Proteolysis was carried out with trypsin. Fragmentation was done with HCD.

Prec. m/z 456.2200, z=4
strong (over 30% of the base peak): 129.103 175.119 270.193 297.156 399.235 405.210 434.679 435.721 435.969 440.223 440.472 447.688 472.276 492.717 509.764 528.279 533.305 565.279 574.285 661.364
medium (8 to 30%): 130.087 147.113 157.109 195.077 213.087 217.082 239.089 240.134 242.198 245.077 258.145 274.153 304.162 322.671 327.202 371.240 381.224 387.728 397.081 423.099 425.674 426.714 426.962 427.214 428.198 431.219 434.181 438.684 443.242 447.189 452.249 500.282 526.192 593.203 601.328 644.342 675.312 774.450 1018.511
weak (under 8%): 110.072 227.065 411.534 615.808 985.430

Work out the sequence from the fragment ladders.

Precursor m/z = 456.2200, charge = 4+, neutral mass = 1820.851 Da.

The y-ion series, read from the C-terminus, with a start of 19.018 (water plus a proton):
y1 175.119: +156.101 = R
y2 304.162: +129.043 = E
y3 405.210: +101.048 = T
y4 533.305: +128.095 = K
y5 661.364: +128.059 = Q
y6 774.450: +113.086 = L/I
y8 1018.511: +244.061 = a gap consistent with D + E
From the last y ion up to MH+: 803.35 = an open gap

Series: b; read from: N-terminus; start: a proton (1.007):
b2 270.193: +269.186 = a gap consistent with L/I + R
b3 399.235: +129.042 = E
b4 528.279: +129.044 = E
b5 675.312: +147.033 = M(+15.99)

Across the two ladders, b 675.312 to the complement of y 1018.511: 129.04 = E

Partial sequence: [gap 269.186]EEM[Oxidation]E[gap 244.061]LQKTER. L = Leu or Ile.

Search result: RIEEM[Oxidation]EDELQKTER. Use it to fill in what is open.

Gap 269.186 -> RI (269.185)
Gap 244.061 -> DE (244.070)
Calculated mass 1820.857 Da; observed 1820.851 Da.

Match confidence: secure
Fragment matches: y_1-H2O (157.109); y_1 (175.119); internal ED-CO (217.082); internal ED-H2O (227.065); a_2 (242.198); internal ED (245.077); b_2 (270.193); y_2 (304.162); y_5-NH3++ (322.671); a_3 (371.240); b_3-H2O (381.224); y_6++ (387.728); b_3 (399.235); y_3 (405.210); parent-CH4SO++++ (440.223); parent-CH4SO++++ 13C (440.472); y_7-H2O++ (443.242); y_7++ (452.249); a_4 (500.282); y_8++ (509.764); b_4 (528.279); y_4 (533.305); y_9-H2O++ (565.279); y_9++ (574.285); y_5-NH3 (644.342); y_5 (661.364); b_5 (675.312); y_6 (774.450); y_8 (1018.511)